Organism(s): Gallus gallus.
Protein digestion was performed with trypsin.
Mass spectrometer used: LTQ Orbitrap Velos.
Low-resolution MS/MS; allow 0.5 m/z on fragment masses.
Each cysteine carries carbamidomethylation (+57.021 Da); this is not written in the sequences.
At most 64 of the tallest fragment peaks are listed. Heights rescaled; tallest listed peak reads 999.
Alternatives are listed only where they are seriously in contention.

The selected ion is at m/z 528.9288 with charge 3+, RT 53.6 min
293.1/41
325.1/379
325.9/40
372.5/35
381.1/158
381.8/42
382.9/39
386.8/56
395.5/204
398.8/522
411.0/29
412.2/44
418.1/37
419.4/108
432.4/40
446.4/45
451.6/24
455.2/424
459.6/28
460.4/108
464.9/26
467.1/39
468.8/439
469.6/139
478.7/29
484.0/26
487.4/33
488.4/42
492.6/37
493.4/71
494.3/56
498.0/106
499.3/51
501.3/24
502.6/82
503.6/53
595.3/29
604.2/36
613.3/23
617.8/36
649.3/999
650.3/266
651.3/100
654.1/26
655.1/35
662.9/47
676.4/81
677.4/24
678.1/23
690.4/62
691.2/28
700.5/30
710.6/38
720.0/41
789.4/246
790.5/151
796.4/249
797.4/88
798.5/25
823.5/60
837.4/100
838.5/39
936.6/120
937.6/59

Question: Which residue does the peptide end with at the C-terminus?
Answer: The residue is lysine (K).

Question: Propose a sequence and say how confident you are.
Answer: VNHPDLLFPM[+15.9949]EEK
Estimated confidence: secure, 99%

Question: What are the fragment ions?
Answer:
* 325.1 = y5^2
* 395.5 = b7^2
* 398.8 = y6^2
* 455.2 = y7^2
* 468.8 = b8^2
* 617.8 = y10^2
* 649.3 = y5
* 650.3 = y5 isotope
* 676.4 = b6
* 720.0 = b12^2
* 789.4 = b7
* 790.5 = b7 isotope
* 796.4 = y6
* 797.4 = y6 isotope
* 936.6 = b8
* 937.6 = b8 isotope

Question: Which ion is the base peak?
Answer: m/z 649.3 is y5: the last 5 residues (PMEEK), charge 1+.

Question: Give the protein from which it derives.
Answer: Ig mu chain C region (P01875), residues 298 to 310 (not unique: other genes encoding it, 1).

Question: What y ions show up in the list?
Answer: y5, y6, y7 and y10.